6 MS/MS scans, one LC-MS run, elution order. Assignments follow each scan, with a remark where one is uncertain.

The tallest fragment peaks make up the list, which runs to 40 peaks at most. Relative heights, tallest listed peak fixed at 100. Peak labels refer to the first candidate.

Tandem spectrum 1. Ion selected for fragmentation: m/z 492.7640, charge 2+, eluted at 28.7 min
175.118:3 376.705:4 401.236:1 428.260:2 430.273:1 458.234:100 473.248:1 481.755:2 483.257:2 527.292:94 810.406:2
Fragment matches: {"175.118": "y1", "458.234": "y4", "527.292": "b5", "810.406": "b8"}
Candidates, best first: {"GVVRDPGER": "90%"}

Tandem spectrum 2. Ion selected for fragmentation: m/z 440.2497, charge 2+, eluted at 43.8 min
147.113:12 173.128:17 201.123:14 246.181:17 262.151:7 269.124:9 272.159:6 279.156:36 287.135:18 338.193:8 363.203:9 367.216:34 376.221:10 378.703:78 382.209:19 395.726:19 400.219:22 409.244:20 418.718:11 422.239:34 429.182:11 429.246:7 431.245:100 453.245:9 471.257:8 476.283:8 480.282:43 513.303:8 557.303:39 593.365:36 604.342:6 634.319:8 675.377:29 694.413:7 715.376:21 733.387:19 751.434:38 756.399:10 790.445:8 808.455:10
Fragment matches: {"147.113": "y1", "246.181": "y2", "269.124": "b4-H2O", "272.159": "int(GTL)", "287.135": "b4", "367.216": "y7-H2O^2+", "376.221": "y7^2+", "382.209": "b5-H2O", "395.726": "y8-H2O^2+", "400.219": "b5", "409.244": "y3", "431.245": "precursor-H2O^2+", "453.245": "b6-H2O", "471.257": "b6", "480.282": "y4", "593.365": "y5", "634.319": "b7", "694.413": "y6", "715.376": "b8-H2O", "733.387": "b8", "751.434": "y7", "790.445": "y8-H2O", "808.455": "y8"}
Candidates, best first: {"AGGTLAYVK": "99%"}

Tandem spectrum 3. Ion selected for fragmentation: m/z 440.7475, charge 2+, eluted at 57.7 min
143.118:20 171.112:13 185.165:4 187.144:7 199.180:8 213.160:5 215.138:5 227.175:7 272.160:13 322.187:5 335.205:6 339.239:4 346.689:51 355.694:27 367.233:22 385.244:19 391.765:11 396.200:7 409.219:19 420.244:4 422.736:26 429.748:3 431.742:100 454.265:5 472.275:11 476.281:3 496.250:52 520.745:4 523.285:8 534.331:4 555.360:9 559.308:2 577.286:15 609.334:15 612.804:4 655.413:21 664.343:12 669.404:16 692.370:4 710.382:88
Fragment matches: {"143.118": "a2", "171.112": "b2", "187.144": "int(TL-CO)", "215.138": "int(TL)", "272.160": "b3", "322.187": "y2", "346.689": "y6-H2O^2+", "355.694": "y6^2+", "367.233": "b4-H2O", "385.244": "b4", "409.219": "y3", "431.742": "precursor-H2O^2+", "454.265": "b5-H2O", "472.275": "b5", "496.250": "y4", "559.308": "b6", "609.334": "y5", "692.370": "y6-H2O", "710.382": "y6"}
Candidates, best first: {"AVTLSSFR": "98%"}

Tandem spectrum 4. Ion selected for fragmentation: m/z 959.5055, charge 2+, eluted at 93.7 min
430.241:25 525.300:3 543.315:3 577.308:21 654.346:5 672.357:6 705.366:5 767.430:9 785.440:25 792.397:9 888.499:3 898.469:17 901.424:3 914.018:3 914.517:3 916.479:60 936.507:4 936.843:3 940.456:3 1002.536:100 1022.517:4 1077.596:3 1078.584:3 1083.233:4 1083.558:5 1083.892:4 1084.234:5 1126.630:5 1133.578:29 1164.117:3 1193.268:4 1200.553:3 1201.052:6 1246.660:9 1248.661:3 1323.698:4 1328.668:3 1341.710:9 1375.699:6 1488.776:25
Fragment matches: {"430.241": "y4", "525.300": "b6-H2O", "543.315": "b6", "577.308": "y5", "654.346": "b7-H2O", "672.357": "b7", "705.366": "y6", "767.430": "b8-H2O", "785.440": "b8", "792.397": "y7", "898.469": "b9-H2O", "916.479": "b9", "1002.536": "y9", "1133.578": "y10", "1246.660": "y11", "1323.698": "b13-H2O", "1341.710": "b13", "1375.699": "y12", "1488.776": "b14"}
Candidates, best first: {"TGVTALELMPLSQFPGTR": "90%"}

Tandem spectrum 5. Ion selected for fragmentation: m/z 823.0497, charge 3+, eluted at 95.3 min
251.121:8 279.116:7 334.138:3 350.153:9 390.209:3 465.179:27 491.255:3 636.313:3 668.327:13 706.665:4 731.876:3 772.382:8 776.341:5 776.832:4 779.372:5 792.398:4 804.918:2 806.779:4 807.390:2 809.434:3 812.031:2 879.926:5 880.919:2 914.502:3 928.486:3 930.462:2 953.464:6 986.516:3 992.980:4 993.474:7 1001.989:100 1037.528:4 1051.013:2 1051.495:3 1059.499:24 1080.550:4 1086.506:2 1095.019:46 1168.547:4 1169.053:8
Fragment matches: {"251.121": "a2", "279.116": "b2", "334.138": "int(FAD)", "350.153": "b3", "465.179": "b4", "706.665": "y19^3+", "772.382": "y14^2+", "779.372": "y21^3+", "879.926": "y16^2+", "953.464": "y17^2+", "992.980": "y18-H2O^2+", "993.474": "y18-NH3^2+", "1001.989": "y18^2+", "1059.499": "y19^2+", "1086.506": "y20-NH3^2+", "1095.019": "y20^2+", "1168.547": "y21^2+", "1169.053": "y21^2+ M+1"}
Candidates, best first: {"MFADPFNTPGLVIDQSMHDGFK": "90%"}

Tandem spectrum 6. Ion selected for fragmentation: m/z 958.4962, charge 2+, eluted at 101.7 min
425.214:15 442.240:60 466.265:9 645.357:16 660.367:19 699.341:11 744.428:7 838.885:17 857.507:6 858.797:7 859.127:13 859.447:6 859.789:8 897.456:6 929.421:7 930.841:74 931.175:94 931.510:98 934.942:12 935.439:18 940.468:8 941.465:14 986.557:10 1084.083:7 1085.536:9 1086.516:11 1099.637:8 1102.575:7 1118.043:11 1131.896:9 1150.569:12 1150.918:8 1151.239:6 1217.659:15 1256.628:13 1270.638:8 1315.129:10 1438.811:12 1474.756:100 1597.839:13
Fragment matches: {"425.214": "b4-NH3", "442.240": "b4", "660.367": "y6", "699.341": "b7", "1217.659": "y11", "1256.628": "b12", "1474.756": "y14"}
Candidates, best first: {"RIGDGAEMAILELVESGR": "60%", "another sequence or form": "40%"}

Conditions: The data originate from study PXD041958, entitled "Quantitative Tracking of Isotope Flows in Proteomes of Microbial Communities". Recorded for this sample: organism: acid mine drainage microbial community; material: biofilm; time: time point 0; setting: laboratory bioreactor, 40 °C, aerobic. Digestion: trypsin. Recorded with CID fragmentation (instrument: LTQ Orbitrap Velos).